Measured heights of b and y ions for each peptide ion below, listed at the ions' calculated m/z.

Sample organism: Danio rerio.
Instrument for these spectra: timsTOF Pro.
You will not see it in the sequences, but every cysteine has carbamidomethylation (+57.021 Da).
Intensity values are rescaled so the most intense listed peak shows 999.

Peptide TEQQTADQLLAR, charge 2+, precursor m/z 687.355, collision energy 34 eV
* 246.156,775 <y2>
* 359.156,149 <b3>
* 359.240,686 <y3>
* 472.324,835 <y4>
* 487.215,373 <b4>
* 588.262,745 <b5>
* 600.383,164 <y5>
* 659.299,999 <b6>
* 715.410,328 <y6>
* 774.326,581 <b7>
* 786.447,745 <y7>
* 887.495,298 <y8>
* 1015.553,805 <y9>
* 1143.612,134 <y10>

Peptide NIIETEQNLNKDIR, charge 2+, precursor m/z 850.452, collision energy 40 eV
* 228.134,999 <b2>
* 288.203,147 <y2>
* 341.218,737 <b3>
* 403.230,982 <y3>
* 470.261,393 <b4>
* 531.325,164 <y4>
* 571.309,328 <b5>
* 645.368,164 <y5>
* 828.410,557 <b7>
* 872.495,164 <y7>
* 1000.553,704 <y8>
* 1129.596,475 <y9>
* 1359.686,753 <y11>

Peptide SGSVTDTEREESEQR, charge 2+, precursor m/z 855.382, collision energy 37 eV
* 303.178,999 <y2>
* 519.252,568 <y4>
* 547.236,954 <b6>
* 648.295,590 <y5>
* 777.337,272 <y6>
* 1062.481,818 <y8>

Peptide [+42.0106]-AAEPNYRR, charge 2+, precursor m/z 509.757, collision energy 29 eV
* 314.135,380 <b3>
* 331.220,999 <y2>
* 494.283,467 <y3>
* 525.230,337 <b5>
* 608.326,271 <y4>
* 705.379,109 <y5>
* 834.422,228 <y6>
* 844.395,98 <b7>
* 905.459,119 <y7>

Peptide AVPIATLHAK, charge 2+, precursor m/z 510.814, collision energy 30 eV
* 218.150,223 <y2>
* 355.209,195 <y3>
* 468.293,212 <y4>
* 569.341,592 <y5>
* 640.378,999 <y6>
* 753.462,324 <y7>
* 850.515,558 <y8>

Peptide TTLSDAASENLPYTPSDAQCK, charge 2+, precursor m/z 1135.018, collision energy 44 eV
* 403.219,159 <b4>
* 518.246,301 <b5>
* 660.320,714 <b7>
* 805.351,936 <y7>
* 906.399,999 <y8>
* 990.437,333 <b10>
* 1103.521,174 <b11>
* 1166.515,206 <y10>
* 1363.638,301 <b13>

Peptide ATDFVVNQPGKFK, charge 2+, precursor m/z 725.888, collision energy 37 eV
* 288.119,485 <b3>
* 294.181,67 <y2>
* 422.276,663 <y3>
* 435.187,507 <b4>
* 479.298,164 <y4>
* 534.256,745 <b5>
* 576.350,999 <y5>
* 633.324,268 <b6>
* 704.409,440 <y6>
* 747.367,336 <b7>
* 818.452,835 <y7>
* 875.426,201 <b8>
* 917.520,686 <y8>
* 1016.589,268 <y9>
* 1163.657,328 <y10>
* 1278.684,89 <y11>
* 1304.663,75 <b12>

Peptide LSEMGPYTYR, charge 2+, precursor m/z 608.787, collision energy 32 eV
* 330.166,454 <b3>
* 338.182,231 <y2>
* 439.230,396 <y3>
* 461.206,74 <b4>
* 602.293,215 <y4>
* 699.346,784 <y5>
* 756.367,999 <y6>
* 887.408,355 <y7>
* 1016.451,537 <y8>
* 1103.483,239 <y9>

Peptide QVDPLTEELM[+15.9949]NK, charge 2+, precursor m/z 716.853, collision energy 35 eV
* 228.134,609 <b2>
* 261.156,687 <y2>
* 343.161,999 <b3>
* 408.191,718 <y3>
* 440.214,140 <b4>
* 521.275,749 <y4>
* 553.298,687 <b5>
* 650.318,874 <y5>
* 654.346,156 <b6>
* 779.360,500 <y6>
* 783.388,702 <b7>
* 880.408,515 <y7>
* 912.431,609 <b8>
* 993.492,156 <y8>
* 1090.545,780 <y9>
* 1205.572,156 <y10>
* 1286.593,140 <b11>
* 1304.640,140 <y11>

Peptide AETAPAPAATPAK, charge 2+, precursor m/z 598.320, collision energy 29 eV
* 302.135,168 <b3>
* 315.203,149 <y3>
* 373.172,138 <b4>
* 416.250,237 <y4>
* 470.225,34 <b5>
* 487.287,195 <y5>
* 541.262,80 <b6>
* 558.325,188 <y6>
* 655.377,524 <y7>
* 726.414,38 <y8>
* 823.467,999 <y9>
* 894.504,180 <y10>
* 995.552,34 <y11>

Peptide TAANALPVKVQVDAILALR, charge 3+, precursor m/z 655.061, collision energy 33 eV
* 244.129,87 <b3>
* 358.172,219 <b4>
* 359.240,15 <y3>
* 429.209,197 <b5>
* 472.324,250 <y4>
* 483.293,60 <b10++>
* 499.803,97 <y9++>
* 542.293,137 <b6>
* 547.322,106 <b11++>
* 585.408,121 <y5>
* 596.856,50 <b12++>
* 613.385,135 <y11++>
* 639.346,48 <b7>
* 654.370,108 <b13++>
* 656.445,287 <y6>
* 662.919,143 <y12++>
* 711.446,999 <y13++>
* 738.414,32 <b8>
* 767.988,268 <y14++>
* 771.472,356 <y7>
* 803.506,313 <y15++>
* 838.491,39 <b17++>
* 860.528,147 <y16++>
* 866.509,81 <b9>
* 870.541,179 <y8>
* 896.046,276 <y17++>
* 931.565,114 <y18++>
* 965.578,69 <b10>
* 998.599,203 <y9>
* 1093.636,18 <b11>
* 1097.668,263 <y10>
* 1225.763,76 <y11>